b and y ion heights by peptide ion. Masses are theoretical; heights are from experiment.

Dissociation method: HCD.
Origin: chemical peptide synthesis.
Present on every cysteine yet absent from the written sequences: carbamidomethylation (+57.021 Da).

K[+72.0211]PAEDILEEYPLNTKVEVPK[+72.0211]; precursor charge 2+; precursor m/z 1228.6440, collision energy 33
298.176:28 b2
369.213:118 b3
415.255:47 y3
498.256:40 b4
613.283:1000 b5
643.366:84 y5
726.367:260 b6
839.451:238 b7
968.494:96 b8
1128.586:47 y19 2+

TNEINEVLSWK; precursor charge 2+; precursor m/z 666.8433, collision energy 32
147.113:476 y1
216.098:1000 b2
333.192:183 y2
345.140:631 b3
381.213:8 y6 2+
420.224:486 y3
533.308:344 y4
632.377:173 y5
761.419:236 y6
875.462:847 y7
988.546:219 y8
1000.495:35 b9
1117.589:166 y9
1186.574:4 b10
1231.632:15 y10

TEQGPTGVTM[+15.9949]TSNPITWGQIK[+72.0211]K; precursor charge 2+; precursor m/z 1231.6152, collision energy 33
147.113:68 y1
347.229:632 y2
460.313:342 y3
645.393:897 y5
831.472:510 y6
932.520:704 y7
1142.657:1000 y9
1256.700:281 y10
1343.732:201 y11
1444.779:275 y12
1591.815:138 y13
1692.863:230 y14

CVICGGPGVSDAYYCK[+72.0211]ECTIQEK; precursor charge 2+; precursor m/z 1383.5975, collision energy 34
147.113:256 y1
276.155:295 y2
404.214:1000 y3
517.298:792 y4
618.346:601 y5
647.264:365 b6

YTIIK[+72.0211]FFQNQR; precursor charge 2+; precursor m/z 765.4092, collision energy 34
175.119:186 y1
265.118:230 b2
303.178:46 y2
378.202:87 b3
417.220:125 y3
491.286:28 b4
520.270:22 y7 2+
545.279:167 y4
576.812:12 y8 2+
692.347:385 y5
839.416:884 y6
1039.532:1000 y7
1152.616:602 y8
1265.700:200 y9
1366.748:29 y10

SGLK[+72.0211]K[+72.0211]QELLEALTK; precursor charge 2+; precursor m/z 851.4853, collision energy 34
145.061:35 b2
147.113:176 y1
248.160:417 y2
258.145:305 b3
361.245:272 y3
432.282:413 y4
458.261:456 b4
561.324:350 y5
622.858:31 y10 2+
658.377:155 b5
674.408:295 y6
722.917:135 y11 2+
786.436:53 b6
787.492:250 y7
915.478:119 b7
916.535:451 y8
1028.562:221 b8
1044.594:869 y9
1141.646:38 b9
1244.710:1000 y10
1444.826:202 y11

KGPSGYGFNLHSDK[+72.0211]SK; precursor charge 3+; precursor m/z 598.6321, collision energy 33
147.113:183 y1
186.124:62 b2
234.145:194 y2
387.193:434 y6 2+
434.261:275 y3
443.735:59 y7 2+
454.717:41 b9 2+
500.757:74 y8 2+
549.288:207 y4
579.788:80 b11 2+
590.293:86 b6
602.801:143 y10 2+
623.304:37 b12 2+
636.320:1000 y5
647.315:208 b7
680.818:100 b13 2+
684.333:54 y11 2+
712.844:219 y12 2+
756.360:343 y13 2+
773.379:845 y6
780.876:100 b14 2+
794.383:254 b8
804.886:226 y14 2+
824.392:137 b15 2+
833.397:482 y15 2+
886.463:212 y7
908.426:529 b9
1000.506:191 y8
1021.510:350 b10
1147.574:60 y9
1204.596:191 y10
1424.680:57 y12
1511.713:122 y13

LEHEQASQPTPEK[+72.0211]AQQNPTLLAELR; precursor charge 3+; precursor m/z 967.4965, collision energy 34
175.119:912 y1
288.203:198 y2
509.235:216 b4
601.367:140 y5
708.331:230 b6
912.551:1000 y8
923.422:481 b8
1026.594:459 y9
1121.522:178 b10
1154.653:384 y10
1353.749:280 y12

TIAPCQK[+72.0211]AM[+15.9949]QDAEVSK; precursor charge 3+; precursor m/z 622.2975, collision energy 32
147.113:366 y1
215.139:1000 b2
234.145:259 y2
286.176:534 b3
533.293:326 y5
543.260:76 b5
648.320:178 y6
776.378:261 y7
923.414:132 y8
994.451:284 y9
1089.507:100 b9
1194.567:49 y10

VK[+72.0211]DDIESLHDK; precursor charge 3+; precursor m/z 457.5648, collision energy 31
147.113:1000 y1
200.103:67 y3 2+
208.113:56 b3 2+
256.645:32 y4 2+
262.140:217 y2
265.626:3 b4 2+
300.161:254 y5 2+
300.192:556 b2
364.682:7 y6 2+
386.690:24 b6 2+
399.199:438 y3
415.219:177 b3
421.224:212 y7 2+
478.738:98 y8 2+
512.283:213 y4
530.246:784 b4
536.251:158 y9 2+
599.315:741 y5
612.791:9 b10 2+
636.309:342 y10 2+
643.330:141 b5
728.357:487 y6
772.372:17 b6
841.441:68 y7
956.468:85 y8
972.488:7 b8
1071.495:94 y9

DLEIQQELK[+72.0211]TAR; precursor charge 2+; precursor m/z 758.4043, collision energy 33
175.119:351 y1
229.118:904 b2
246.156:78 y2
347.204:299 y3
358.161:766 b3
547.320:231 y4
660.404:255 y5
789.446:432 y6
917.505:830 y7
1045.564:1000 y8
1158.648:510 y9
1287.690:123 y10

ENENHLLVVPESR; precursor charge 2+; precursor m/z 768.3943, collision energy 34
175.119:1000 y1
262.151:356 y2
488.246:511 y4
587.315:344 y5
624.237:212 b5
686.383:471 y6
737.321:223 b6
799.467:658 y7
912.551:480 y8
1049.610:230 y9